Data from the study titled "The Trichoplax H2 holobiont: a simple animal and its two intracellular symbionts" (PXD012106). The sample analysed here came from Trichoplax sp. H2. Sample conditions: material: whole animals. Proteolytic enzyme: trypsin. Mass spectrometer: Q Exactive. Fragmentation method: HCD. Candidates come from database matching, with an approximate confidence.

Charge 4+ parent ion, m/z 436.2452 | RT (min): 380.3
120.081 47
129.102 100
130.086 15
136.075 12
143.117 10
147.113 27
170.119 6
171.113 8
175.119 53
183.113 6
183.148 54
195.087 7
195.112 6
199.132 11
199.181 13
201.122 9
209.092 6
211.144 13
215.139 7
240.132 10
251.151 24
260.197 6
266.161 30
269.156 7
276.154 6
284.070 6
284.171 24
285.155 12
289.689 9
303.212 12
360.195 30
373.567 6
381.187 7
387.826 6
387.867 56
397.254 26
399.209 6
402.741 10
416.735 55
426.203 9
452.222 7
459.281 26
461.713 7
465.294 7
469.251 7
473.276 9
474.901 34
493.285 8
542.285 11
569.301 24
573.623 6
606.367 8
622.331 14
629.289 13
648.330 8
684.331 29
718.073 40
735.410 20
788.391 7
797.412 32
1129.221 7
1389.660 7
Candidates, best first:
1. IGLKGHEPIIDGDLHK	99%
Modified residues: none
Formula: C78H128N22O23
Precursor error: -0.3 ppm
Intensity explained: 42%
Cleavages seen: 10 of 15
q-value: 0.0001
Protein: Nuclear migration protein nudC (TRIADDRAFT_37765, B3RWQ1)
Location: 199-214
Neutral mass: 1740.952 Da
Residues the ladder does not order: I1-G2, L3-H6, G12-D13
Peak labels:
* 147.113 = y1
* 284.171 = y2
* 397.254 = y3
* 199.132 = y3^2+
* 569.301 = y5
* 285.155 = y5^2+
* 684.331 = y6
* 797.412 = y7
* 399.209 = y7^2+
* 171.113 = b2
* 606.367 = b6
* 735.410 = b7
* 416.735 = b8^2+
* 473.276 = b9^2+
* 129.102 = y1-18
* 130.086 = y1-17
* 266.161 = y2-18
* 276.154 = y5-18^2+
* 143.117 = a2
* 452.222 = int(KGHE)